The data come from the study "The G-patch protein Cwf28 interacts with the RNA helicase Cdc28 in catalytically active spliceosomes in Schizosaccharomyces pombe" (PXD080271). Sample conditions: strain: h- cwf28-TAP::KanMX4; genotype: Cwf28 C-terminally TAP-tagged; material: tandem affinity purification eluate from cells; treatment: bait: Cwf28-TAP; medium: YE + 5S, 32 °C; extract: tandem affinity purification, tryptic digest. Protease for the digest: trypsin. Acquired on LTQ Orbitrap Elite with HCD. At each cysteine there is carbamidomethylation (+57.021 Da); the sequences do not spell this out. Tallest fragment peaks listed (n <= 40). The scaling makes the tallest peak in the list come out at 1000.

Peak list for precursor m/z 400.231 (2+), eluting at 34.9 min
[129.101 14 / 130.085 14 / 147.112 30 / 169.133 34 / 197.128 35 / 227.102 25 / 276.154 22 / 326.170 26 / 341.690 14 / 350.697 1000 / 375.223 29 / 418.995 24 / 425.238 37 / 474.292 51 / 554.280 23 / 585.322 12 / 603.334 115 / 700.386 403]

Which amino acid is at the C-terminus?
Lysine [K].

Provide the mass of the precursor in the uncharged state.
With 1.00728 as the proton mass, (m/z − 1.00728) × 2 = 798.447 Da.

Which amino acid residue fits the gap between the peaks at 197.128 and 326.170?
The two peaks differ by 129.042; this matches glutamate (E), residue mass 129.043.

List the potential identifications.
* VPEVVEK (0.99)

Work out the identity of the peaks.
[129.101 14 y1-H2O / 130.085 14 y1-NH3 / 147.112 30 y1 / 169.133 34 a2 / 197.128 35 b2 / 227.102 25 internal PE / 276.154 22 y2 / 326.170 26 b3 / 341.690 14 y6-H2O++ / 350.697 1000 y6++ / 375.223 29 y3 / 418.995 24 n/a / 425.238 37 b4 / 474.292 51 y4 / 554.280 23 internal PEVVE / 585.322 12 y5-H2O / 603.334 115 y5 / 700.386 403 y6]

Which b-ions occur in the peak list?
b2, b3 and b4.

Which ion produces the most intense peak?
m/z 350.697 corresponds to y6++, i.e. the last 6 residues (PEVVEK), charge 2+.

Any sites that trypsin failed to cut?
No, none.